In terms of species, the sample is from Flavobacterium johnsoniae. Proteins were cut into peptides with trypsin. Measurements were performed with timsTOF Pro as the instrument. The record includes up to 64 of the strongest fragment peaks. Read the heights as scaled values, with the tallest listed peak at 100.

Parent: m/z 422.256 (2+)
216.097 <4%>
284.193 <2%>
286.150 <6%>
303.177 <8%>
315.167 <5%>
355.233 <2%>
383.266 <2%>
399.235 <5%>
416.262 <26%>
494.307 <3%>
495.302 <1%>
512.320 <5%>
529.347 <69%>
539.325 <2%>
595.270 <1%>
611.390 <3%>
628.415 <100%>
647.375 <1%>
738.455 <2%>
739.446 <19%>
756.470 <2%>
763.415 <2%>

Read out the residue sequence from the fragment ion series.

With m/z 422.256 and charge 2+, the precursor has a neutral mass of 842.497 Da.

The y series goes from the C-terminus, and its starting value is water plus a proton (19.018):
y 303.177: +284.159 = a gap that could be Q + R
y 416.262: +113.085 = L/I
y 529.347: +113.085 = L/I
y 628.415: +99.068 = V
y 756.470: +128.055 = Q
Last y -> MH+ (whole peptide): 87.03 = S

The b ions, taken from the N-terminus, build up from a proton (1.007):
b2 216.097: +215.090 = a gap that could be N + T, or Q + S
b3 315.167: +99.070 = V

What the steps support is SQVLL<gap 284.159>; they leave the rest open. Read L as L or I.

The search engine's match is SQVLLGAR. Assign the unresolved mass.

284.159: GAR, 284.160 by calculation
Whole peptide: calculated 842.497 Da, measured 842.497.

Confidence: 99%
Labelled peaks: b2 at 216.097, y3-NH3 at 286.150, y3 at 303.177, b3 at 315.167, int. LLGA at 355.233, int. VLLG at 383.266, y4-NH3 at 399.235, y4 at 416.262, y5-NH3 at 512.320, y5 at 529.347, y6-NH3 at 611.390, y6 at 628.415, y7-NH3 at 739.446, y7 at 756.470